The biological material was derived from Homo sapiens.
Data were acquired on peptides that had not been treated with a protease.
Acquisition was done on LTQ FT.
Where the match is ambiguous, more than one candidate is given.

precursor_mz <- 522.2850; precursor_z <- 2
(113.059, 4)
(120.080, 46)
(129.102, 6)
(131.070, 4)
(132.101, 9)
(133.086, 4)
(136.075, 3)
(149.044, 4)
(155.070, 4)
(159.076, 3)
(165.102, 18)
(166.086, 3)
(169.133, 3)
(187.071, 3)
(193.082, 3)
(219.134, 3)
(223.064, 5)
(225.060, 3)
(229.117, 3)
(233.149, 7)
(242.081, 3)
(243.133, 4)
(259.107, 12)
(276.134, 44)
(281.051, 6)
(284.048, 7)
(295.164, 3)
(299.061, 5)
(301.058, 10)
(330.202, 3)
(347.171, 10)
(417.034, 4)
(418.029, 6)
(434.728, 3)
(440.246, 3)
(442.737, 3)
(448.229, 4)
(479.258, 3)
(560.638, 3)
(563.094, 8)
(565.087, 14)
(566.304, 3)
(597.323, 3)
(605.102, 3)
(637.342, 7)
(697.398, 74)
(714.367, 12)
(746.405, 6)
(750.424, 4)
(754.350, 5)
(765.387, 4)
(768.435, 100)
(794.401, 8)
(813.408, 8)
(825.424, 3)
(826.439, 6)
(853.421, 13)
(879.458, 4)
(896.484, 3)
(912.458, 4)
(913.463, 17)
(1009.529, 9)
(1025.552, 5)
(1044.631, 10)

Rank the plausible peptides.
FQAPRNPTL 99%

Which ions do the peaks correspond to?
120.080 imm F | 132.101 y1 | 233.149 y2 | 259.107 b2-17 | 276.134 b2 | 330.202 y3 | 347.171 b3 | 566.304 internal PRNPT | 697.398 y6 | 714.367 b6 | 750.424 y7-18 | 768.435 y7 | 912.458 b8

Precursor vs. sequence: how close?
Since the calculated m/z is 522.2853, the error works out to -0.5 ppm.